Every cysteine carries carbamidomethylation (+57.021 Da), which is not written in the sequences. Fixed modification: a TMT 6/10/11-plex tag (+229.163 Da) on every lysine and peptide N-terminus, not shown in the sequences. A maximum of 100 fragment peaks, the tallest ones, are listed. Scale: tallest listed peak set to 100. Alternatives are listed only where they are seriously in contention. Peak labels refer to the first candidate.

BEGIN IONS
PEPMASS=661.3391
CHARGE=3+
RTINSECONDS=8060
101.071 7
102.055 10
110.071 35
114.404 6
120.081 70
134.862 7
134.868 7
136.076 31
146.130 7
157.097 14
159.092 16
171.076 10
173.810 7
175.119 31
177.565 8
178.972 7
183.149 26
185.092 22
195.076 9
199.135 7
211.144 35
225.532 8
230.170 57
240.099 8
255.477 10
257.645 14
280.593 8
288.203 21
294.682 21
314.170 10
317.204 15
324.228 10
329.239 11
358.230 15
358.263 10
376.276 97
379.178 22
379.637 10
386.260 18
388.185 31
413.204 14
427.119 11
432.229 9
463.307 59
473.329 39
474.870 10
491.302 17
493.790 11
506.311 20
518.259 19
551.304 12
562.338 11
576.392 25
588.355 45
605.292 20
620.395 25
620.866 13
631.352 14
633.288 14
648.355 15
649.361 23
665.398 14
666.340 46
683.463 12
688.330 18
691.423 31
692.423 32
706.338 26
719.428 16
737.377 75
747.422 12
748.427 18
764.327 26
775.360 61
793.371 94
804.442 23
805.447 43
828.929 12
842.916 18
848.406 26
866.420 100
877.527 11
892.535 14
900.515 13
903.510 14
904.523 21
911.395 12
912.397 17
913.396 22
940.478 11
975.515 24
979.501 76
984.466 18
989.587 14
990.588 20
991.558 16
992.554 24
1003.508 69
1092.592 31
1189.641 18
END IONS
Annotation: 175.119 [y1]; 288.203 [y2]; 506.311 [y4]; 666.340 [y5]; 737.377 [y6]; 866.420 [y7]; 979.501 [y8]; 1092.592 [y9]; 1189.641 [y10]; 358.230 [b1]; 518.259 [b2]; 605.292 [b3]; 706.338 [b4]; 793.371 [b5]; 1003.508 [b7]; 848.406 [y7-H2O]; 688.330 [b4-H2O]; 775.360 [b5-H2O]; 975.515 [a7]; 314.170 [LEA internal]; 324.228 [PLL internal]; 101.071 [Q immonium]; 102.055 [E immonium]; 120.081 [F immonium]; 230.170 [intact tag]
Assignment: QCSTSPLLEACAFLR
ID confidence: confident
Modified residues: only the fixed ones
Formula: C82[13C]4H141N22[15N]O26S2
Calculated mass: 1980.9964 Da
Precursor error: -0.5 ppm
Share of listed intensity explained: 41%
Backbone bonds with an ion: 13 of 14
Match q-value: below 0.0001
Protein: Lactotransferrin (LTF, A0ABI7ZH21)
Residues: 693-707
Precursor neutral mass: 1980.995 Da
Likely interfering peptide: SPFSVGVSPSLDLSK, 3+, precursor 660.05. Ions: 376.276 [y1]; 463.307 [y2]; 576.392 [y3]; 648.355 [b4]; 691.423 [y4]; 747.422 [b5]; 804.442 [b6]; 903.510 [b7]

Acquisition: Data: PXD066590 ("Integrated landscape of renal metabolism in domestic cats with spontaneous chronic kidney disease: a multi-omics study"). Derived from Felis catus. Recorded for this sample: material: kidney medulla. Protease: trypsin. Instrument used: Orbitrap Fusion Lumos.